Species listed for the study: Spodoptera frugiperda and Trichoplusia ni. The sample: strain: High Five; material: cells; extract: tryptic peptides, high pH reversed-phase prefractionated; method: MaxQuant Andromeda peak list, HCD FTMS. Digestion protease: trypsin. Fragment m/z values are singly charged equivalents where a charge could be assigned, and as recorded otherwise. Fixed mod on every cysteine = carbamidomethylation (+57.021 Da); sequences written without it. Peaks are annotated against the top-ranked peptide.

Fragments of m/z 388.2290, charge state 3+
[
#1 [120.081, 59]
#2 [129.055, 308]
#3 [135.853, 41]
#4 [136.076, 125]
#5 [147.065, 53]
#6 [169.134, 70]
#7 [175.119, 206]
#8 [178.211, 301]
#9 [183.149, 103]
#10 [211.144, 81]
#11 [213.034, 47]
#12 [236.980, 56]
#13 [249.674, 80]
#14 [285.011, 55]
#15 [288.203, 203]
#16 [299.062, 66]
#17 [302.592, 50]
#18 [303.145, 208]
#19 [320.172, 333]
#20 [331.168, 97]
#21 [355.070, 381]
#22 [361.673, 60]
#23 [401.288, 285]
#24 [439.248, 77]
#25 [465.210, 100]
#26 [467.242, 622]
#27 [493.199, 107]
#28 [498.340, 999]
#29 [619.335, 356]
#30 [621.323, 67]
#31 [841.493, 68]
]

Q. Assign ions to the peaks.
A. immonium F 120.08, immonium Y 136.08, y1 175.12, int. PI-CO 183.15, int. PI 211.14, y4++ 249.67, y2 288.20, b2-NH3 303.15, b2 320.17, y3 401.29, a3 439.25, b3 467.24, y4 498.34

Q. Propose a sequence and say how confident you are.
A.
- YRFPTPILR	confident

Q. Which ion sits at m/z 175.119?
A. For m/z 175.119, the assignment is y1: the last residue (R), charge 1+.

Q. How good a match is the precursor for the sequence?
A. Calculated m/z: 388.2292; error: -0.6 ppm.

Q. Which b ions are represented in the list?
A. b2 and b3.

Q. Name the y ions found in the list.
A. y1, y2, y3 and y4.